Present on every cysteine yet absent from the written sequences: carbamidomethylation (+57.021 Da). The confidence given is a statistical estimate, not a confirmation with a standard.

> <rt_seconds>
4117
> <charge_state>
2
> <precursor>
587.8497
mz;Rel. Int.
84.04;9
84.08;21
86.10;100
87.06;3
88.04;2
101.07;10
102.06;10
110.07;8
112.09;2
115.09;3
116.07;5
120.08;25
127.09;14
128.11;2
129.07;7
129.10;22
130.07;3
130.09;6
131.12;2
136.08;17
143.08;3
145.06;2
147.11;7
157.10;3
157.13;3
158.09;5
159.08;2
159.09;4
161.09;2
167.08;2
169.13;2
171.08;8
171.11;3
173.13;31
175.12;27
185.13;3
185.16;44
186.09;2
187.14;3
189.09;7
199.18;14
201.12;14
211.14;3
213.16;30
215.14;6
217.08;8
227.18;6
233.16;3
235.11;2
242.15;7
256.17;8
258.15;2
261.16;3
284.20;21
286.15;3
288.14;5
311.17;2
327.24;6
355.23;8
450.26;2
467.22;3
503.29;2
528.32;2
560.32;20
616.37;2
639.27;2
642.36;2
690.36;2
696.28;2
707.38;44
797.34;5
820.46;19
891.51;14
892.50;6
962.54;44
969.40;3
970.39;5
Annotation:
- imm(Q-17), 84.04
- imm(L/I), 86.10
- imm(Q), 101.07
- imm(R-17), 112.09
- int. AA-28, 115.09
- imm(F), 120.08
- int. AA, 143.08
- int. GS, 145.06
- int. AI-28, 157.13
- y1-17, 158.09
- int. VA, 171.11
- int. SI-28, 173.13
- y1, 175.12
- int. AI, 185.13
- a2, 185.16
- int. SI, 201.12
- b2, 213.16
- int. IF-28, 233.16
- int. IQ, 242.15
- int. AAI, 256.17
- int. GSI, 258.15
- int. IF, 261.16
- b3, 284.20
- y2-17, 286.15
- a4, 327.24
- b4, 355.23
- y4, 503.29
- y5, 560.32
- y6-17, 690.36
- y6, 707.38
- y7, 820.46
- y8, 891.51
- y9, 962.54
Peptide matches:
1. LVAAIFGSIQR	confident, 99%
Mods: none
Formula: C54H91N15O14
Calculated monoisotopic mass: 1173.6870 Da
Mass error: -1.8 ppm
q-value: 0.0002
Protein: Exocyst complex component 1 (DPMN_109913, A0A9D4KBF1)
Protein positions: 503-513
Protein's organism: Dreissena polymorpha
Neutral mass: 1173.685 Da

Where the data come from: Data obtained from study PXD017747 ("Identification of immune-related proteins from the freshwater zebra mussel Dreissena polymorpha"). Organism: Dreissena polymorpha. Digestion of the proteins employed trypsin. Data acquired on Q Exactive HF.